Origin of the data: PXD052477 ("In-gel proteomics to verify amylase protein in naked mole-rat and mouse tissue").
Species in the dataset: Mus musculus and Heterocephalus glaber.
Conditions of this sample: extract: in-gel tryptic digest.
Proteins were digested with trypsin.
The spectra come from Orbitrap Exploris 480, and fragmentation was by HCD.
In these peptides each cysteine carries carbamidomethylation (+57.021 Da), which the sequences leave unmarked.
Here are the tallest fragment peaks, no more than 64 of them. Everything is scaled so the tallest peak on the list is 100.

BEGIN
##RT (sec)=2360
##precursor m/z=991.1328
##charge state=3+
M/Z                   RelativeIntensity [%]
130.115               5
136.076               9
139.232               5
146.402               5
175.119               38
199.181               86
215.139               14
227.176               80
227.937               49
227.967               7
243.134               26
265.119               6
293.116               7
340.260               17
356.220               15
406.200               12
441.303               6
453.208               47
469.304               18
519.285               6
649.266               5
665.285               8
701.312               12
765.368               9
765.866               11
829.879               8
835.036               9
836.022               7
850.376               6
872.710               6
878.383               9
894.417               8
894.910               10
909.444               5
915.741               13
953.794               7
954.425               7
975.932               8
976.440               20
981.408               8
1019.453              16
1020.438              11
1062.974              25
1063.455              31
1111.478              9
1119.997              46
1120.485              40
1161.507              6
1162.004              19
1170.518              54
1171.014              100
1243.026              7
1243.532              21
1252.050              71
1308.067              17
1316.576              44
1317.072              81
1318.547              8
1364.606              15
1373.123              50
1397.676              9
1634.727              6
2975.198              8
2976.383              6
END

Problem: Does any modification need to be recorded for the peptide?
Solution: No.

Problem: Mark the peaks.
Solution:
y1 +R: 175.119
y3 +YD: 453.208
y5 +PD: 665.285
y8 +GGA: 850.376
y9 +M: 981.408
y12²⁺ +RYT: 701.312
y13²⁺ +K: 765.368
y14²⁺ +E: 829.879
y15²⁺ +E: 894.417
y16²⁺ +Y: 975.932
y17²⁺ +S: 1019.453
y18²⁺ +S: 1062.974
y19²⁺ +N: 1119.997
y20²⁺ +T: 1170.518
y21²⁺ +Y: 1252.050
y22²⁺ +E: 1316.576
y23²⁺ +L: 1373.123
y23³⁺: 915.741
b2 +LI: 227.176
b3 +L: 340.260
b4 +E: 469.304
y19-NH3²⁺: 1111.478
y20-H2O²⁺: 1161.507
y20-NH3²⁺: 1162.004
y21-H2O²⁺: 1243.026
y21-NH3²⁺: 1243.532
y22-NH3²⁺: 1308.067
y23-NH3²⁺: 1364.606
a2: 199.181
internal LE-CO: 215.139
internal LE: 243.134
internal YT: 265.119
internal EY: 293.116
internal ILE: 356.220
internal LEY: 406.200
internal ILEY: 519.285
immonium Y: 136.076
y13²⁺ iso1: 765.866
y20²⁺ iso1: 1171.014
y22²⁺ iso1: 1317.072

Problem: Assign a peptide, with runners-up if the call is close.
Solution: LILEYTNSSYEEKRYTMGGAPDYDR (prob. 0.99)